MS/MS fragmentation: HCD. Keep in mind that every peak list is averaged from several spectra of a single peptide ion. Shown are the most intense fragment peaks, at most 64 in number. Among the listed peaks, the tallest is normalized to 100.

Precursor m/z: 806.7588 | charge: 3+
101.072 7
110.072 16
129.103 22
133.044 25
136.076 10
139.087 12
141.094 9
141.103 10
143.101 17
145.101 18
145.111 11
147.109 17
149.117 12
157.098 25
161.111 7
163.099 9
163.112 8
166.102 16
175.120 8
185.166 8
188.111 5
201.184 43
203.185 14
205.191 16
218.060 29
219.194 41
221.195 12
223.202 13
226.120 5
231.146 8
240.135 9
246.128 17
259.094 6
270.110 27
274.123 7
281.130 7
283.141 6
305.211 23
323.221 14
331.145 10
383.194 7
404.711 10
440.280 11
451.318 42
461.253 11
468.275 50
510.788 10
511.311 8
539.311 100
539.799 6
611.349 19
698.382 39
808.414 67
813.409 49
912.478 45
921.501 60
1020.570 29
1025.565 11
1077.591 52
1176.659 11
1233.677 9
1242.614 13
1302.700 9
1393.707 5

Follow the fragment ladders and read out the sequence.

The precursor is at m/z 806.7588, its charge is 3+, and its neutral mass is 2417.255 Da.

y fragments, read from the C-terminus, starting with one water and one proton (19.018):
y1 451.318: +432.300 = K(+304.21)
y? 611.349: +160.031 = tentatively C + G, order unknown
y? 698.382: +87.033 = S
y? 813.409: +115.027 = D
y? 912.478: +99.069 = V
y? 1025.565: +113.087 = L/I
y? 1242.614: +217.049 = tentatively C + N, order unknown
The whole peptide (MH+) lies 1175.65 above the last y ion, matching an unread stretch

b ions in order from the N-terminus, measured from a proton (1.007):
b1 468.275: +467.268 = Y with the terminal +304.21
b2 539.311: +71.036 = A
b? 808.414: +269.103 = an unread stretch
b? 921.501: +113.087 = L/I
b? 1020.570: +99.069 = V
b? 1077.591: +57.021 = G
b? 1176.659: +99.068 = V
b? 1233.677: +57.018 = G
b? 1393.707: +160.030 = tentatively C + G, order unknown

Sequence with mass gaps: (itraq8)-YA{269.103}LVGVG{160.030}LVDS{160.031}K(itraq8). L is written for L/I.

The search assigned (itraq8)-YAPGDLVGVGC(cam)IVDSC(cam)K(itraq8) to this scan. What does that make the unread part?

Gap 269.103 -> PGD (269.101)
Gap 160.030 -> C(cam) (160.031)
Gap 160.031 -> C(cam) (160.031)
Calculated mass 2417.254 Da; observed 2417.255 Da.

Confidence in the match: secure
Peak identities:
539.31 → b2
808.41 → b5
921.50 → b6
1077.59 → b8
468.28 → b1
813.41 → y4
912.48 → y5
451.32 → y1
698.38 → y3
1020.57 → b7
218.06 → internal-GC(cam)
270.11 → internal-PGD
133.04 → imm(C(cam))
157.10 → internal-VG
305.21 → tag ion
129.10 → internal-VG-CO
611.35 → y2
246.13 → internal-C(cam)I-CO
1242.61 → y8
1176.66 → b9
1025.57 → y6
440.28 → a1
136.08 → imm(Y)
331.15 → internal-GC(cam)I
1233.68 → b10
383.19 → internal-PGDL
274.12 → internal-C(cam)I
1393.71 → b11
226.12 → internal-APG